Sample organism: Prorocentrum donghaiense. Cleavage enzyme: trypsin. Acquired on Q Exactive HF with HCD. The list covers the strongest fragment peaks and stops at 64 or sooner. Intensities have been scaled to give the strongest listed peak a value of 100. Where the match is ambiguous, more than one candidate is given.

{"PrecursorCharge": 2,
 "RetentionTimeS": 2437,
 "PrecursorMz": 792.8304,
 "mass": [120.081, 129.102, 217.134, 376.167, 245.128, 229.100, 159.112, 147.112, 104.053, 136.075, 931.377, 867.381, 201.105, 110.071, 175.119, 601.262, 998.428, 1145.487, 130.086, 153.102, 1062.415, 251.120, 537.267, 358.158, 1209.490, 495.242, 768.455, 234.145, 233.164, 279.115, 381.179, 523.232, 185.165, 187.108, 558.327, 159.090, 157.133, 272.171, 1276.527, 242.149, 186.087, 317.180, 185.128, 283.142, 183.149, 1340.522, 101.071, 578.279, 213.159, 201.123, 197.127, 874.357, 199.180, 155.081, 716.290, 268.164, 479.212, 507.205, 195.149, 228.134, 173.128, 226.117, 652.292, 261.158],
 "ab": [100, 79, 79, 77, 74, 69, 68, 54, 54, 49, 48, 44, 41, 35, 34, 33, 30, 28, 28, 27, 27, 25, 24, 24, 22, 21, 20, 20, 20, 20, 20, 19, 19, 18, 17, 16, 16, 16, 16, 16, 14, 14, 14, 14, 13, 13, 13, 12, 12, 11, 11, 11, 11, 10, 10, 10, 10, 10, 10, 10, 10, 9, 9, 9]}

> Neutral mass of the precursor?
Take the m/z, subtract 1.00728, multiply what remains by 2, and you get 1583.646 Da.

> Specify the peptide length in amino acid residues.
Length: 14 residues.

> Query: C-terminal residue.
Lysine, symbol K.

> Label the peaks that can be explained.
immonium M at 104.05; immonium F at 120.08; y_1-H2O+ at 129.10; y_1-NH3+ at 130.09; immonium Y at 136.08; y_1+ at 147.11; internal PM-CO at 201.11; a_2+ at 217.13; internal PM at 229.10; y_2+ at 234.15; b_2+ at 245.13; internal MF-CO at 251.12; internal MF at 279.12; y_3-CH4SO+ at 317.18; b_3-H2O+ at 358.16; b_3+ at 376.17; y_3+ at 381.18; a_4+ at 495.24; internal PMFM at 507.21; b_4+ at 523.23; y_5-CH4SO+ at 537.27; y_5+ at 601.26; y_6-CH4SO+ at 652.29; y_6+ at 716.29; y_9-CH4SO+ at 867.38; y_8+ at 874.36; y_9+ at 931.38; y_10+ at 1062.42; y_11-CH4SO+ at 1145.49; y_11+ at 1209.49; y_12-CH4SO+ at 1276.53; y_12+ at 1340.52

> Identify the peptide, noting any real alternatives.
* FPMFMGGTN[+0.9840]GYM[+15.9949]SK [99%]

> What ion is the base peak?
You are looking at immonium F at m/z 120.081, which corresponds to the immonium ion of phenylalanine.

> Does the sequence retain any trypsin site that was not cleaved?
Count: 0.